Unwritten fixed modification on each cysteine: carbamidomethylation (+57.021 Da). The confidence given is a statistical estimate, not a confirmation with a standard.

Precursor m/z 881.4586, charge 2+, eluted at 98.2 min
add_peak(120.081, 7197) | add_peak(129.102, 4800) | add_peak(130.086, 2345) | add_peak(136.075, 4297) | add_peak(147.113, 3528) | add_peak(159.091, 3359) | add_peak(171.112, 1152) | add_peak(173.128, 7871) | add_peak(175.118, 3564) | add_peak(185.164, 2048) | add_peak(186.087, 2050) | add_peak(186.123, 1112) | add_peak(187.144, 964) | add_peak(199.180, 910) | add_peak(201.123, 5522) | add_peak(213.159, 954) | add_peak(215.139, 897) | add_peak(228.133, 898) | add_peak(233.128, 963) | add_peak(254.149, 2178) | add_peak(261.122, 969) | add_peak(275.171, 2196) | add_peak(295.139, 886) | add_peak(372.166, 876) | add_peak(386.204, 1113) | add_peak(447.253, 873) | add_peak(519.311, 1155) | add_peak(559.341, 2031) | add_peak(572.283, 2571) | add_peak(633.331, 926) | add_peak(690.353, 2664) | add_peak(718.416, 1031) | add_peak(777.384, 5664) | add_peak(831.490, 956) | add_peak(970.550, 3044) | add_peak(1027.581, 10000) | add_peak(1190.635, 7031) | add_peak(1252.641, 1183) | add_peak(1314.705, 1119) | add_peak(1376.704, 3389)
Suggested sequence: SIGQWYGPNTVAQ(+0.98)VLK
Assignment confidence: 0.90
Modifications: deamidation on Q13
Bonds covered: 7 of 15
From protein: Cysteine protease ATG4B (ATG4B, Q9Y4P1)
Location: 138-153
Observed mass: 1760.903 Da
Residues whose order the peaks leave open: S1-I2, G3-Q4, P8-V11, A12-L15
Ions assigned:
y1	147.11
y5	559.34
y9	970.55
y10	1027.58
y11	1190.64
y12	1376.70
b2	201.12
b4	386.20
b5	572.28
y1-H2O	129.10
y1-NH3	130.09
a2	173.13
internal-IG	171.11
internal-VL-CO	185.16
internal-GQ	186.09
internal-VL	213.16
internal-GQW	372.17
imm. Y	136.08
imm. W	159.09

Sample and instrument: The sample was sourced from Homo sapiens. Digest: trypsin. Fragmentation type: HCD.